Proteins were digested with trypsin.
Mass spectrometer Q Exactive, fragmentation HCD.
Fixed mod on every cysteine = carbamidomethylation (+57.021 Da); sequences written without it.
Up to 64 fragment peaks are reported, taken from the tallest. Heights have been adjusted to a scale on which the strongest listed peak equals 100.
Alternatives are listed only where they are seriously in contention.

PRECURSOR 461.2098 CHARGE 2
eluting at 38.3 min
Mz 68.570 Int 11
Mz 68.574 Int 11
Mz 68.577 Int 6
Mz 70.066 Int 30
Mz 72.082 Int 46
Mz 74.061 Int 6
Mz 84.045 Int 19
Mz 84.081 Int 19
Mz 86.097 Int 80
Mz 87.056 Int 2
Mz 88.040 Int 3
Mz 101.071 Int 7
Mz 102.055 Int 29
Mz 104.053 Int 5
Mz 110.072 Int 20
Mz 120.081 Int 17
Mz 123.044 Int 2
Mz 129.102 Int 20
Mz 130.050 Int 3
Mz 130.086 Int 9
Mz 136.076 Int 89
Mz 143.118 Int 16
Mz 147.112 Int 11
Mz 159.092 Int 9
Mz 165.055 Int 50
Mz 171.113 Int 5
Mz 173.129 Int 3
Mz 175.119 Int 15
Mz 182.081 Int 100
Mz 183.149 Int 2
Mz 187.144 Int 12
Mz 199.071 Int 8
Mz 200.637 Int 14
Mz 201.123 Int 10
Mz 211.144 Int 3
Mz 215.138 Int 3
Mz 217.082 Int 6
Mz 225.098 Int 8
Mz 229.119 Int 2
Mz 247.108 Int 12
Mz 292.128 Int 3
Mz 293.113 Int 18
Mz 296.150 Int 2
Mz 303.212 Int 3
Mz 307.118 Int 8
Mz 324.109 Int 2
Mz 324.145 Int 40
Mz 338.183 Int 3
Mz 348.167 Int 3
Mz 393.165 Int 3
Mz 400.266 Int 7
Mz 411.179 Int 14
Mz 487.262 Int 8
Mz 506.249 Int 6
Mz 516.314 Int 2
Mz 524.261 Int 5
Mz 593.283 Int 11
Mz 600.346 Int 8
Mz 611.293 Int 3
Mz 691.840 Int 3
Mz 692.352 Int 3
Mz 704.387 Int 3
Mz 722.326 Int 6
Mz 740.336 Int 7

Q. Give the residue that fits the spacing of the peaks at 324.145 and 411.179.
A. The residue mass of serine (S) is 87.032, which matches the gap of 87.034.

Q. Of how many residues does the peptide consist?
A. It has 7 residues.

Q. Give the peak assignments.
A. 182.081 [y1 +Y] | 324.145 [b2 +WH] | 411.179 [b3 +S] | 524.261 [b4 +L] | 611.293 [b5 +S] | 740.336 [b6 +E] | 293.113 [y2-H2O] | 393.165 [b3-H2O] | 506.249 [b4-H2O] | 593.283 [b5-H2O] | 722.326 [b6-H2O] | 296.150 [a2] | 173.129 [int. SL-CO] | 199.071 [int. SE-H2O] | 201.123 [int. SL] | 217.082 [int. SE] | 225.098 [int. HS] | 338.183 [int. HSL] | 84.045 [E-H2O immonium] | 86.097 [L/I immonium] | 102.055 [E immonium] | 110.072 [H immonium] | 136.076 [Y immonium] | 159.092 [W immonium]

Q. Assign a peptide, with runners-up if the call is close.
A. WHSLSEY
Conf.: 98%

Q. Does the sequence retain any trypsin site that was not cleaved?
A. The peptide contains none.

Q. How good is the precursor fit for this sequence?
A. m/z (calc) = 461.2087; error = +2.4 ppm.

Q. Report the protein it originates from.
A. Synaptotagmin-11 (SYT11, Q9BT88, Homo sapiens), residues 425 to 431; the same sequence is also encoded elsewhere (other genes: 1).